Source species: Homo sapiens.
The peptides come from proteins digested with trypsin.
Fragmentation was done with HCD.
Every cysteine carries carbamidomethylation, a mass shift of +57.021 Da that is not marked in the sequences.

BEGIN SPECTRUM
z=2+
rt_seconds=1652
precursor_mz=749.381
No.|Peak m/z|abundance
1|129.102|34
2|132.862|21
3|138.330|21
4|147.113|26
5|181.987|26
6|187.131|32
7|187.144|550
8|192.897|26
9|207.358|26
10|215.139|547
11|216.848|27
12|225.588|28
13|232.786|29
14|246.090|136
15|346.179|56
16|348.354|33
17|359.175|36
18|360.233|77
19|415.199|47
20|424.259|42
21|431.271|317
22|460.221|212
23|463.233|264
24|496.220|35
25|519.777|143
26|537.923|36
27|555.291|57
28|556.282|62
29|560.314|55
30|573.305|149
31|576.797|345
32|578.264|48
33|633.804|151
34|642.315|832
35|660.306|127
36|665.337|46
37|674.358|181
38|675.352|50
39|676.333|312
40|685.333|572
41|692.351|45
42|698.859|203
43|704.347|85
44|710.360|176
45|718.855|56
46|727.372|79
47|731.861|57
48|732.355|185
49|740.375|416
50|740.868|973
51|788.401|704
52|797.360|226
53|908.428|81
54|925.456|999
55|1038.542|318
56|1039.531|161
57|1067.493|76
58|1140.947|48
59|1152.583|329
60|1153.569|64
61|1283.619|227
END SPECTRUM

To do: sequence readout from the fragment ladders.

The neutral mass calculated from the precursor m/z 749.381 and charge 2+ is 1496.747 Da.

y series from the C-terminal end, starting value H2O + H+ (19.018):
y1 147.113: +128.095 = K
y3 360.233: +213.120 = a gap that fits G + R, or N + V (order open)
y4 431.271: +71.038 = A
y5 560.314: +129.043 = E
y6 674.358: +114.044 = N
y7 788.401: +114.043 = N
y8 925.456: +137.055 = H
y9 1038.542: +113.086 = L/I
y10 1152.583: +114.041 = N
y11 1283.619: +131.036 = M
Last y -> MH+ (whole peptide): 214.14 = a gap that fits L/I + T (order open)

The b series goes from the N-terminus, and its starting value is a proton (1.007):
b2 215.139: +214.132 = a gap that fits L/I + T (order open)
b3 346.179: +131.040 = M
b4 460.221: +114.042 = N
b5 573.305: +113.084 = L/I
b6 710.360: +137.055 = H
b 1067.493: +357.133 = a gap that this step does not resolve

What the steps support is <214.132>MNLHNNEA<213.120>K; they leave the rest open. L is written for L/I.

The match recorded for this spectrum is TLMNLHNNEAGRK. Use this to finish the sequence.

TL accounts for the 214.132 gap (calc. 214.132).
GR accounts for the 213.120 gap (calc. 213.123).
Whole peptide: calculated 1496.752 Da, measured 1496.747.

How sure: 99%
Fragment annotation: 129.102 = y1-H2O+; 147.113 = y1+; 187.144 = a2+; 215.139 = b2+; 246.090 = internal MN; 346.179 = b3+; 359.175 = internal LMN; 360.233 = y3+; 431.271 = y4+; 460.221 = b4+; 463.233 = y8++; 519.777 = y9++; 555.291 = b5-H2O+; 556.282 = b5-NH3+; 560.314 = y5+; 573.305 = b5+; 576.797 = y10++; 633.804 = y11-NH3++; 642.315 = y11++; 674.358 = y6+; 676.333 = b12++; 692.351 = b6-H2O+; 698.859 = y12++; 710.360 = b6+; 740.375 = prec-H2O++; 740.868 = prec-NH3++; 788.401 = y7+; 908.428 = y8-NH3+; 925.456 = y8+; 1038.542 = y9+; 1067.493 = b9+; 1152.583 = y10+; 1283.619 = y11+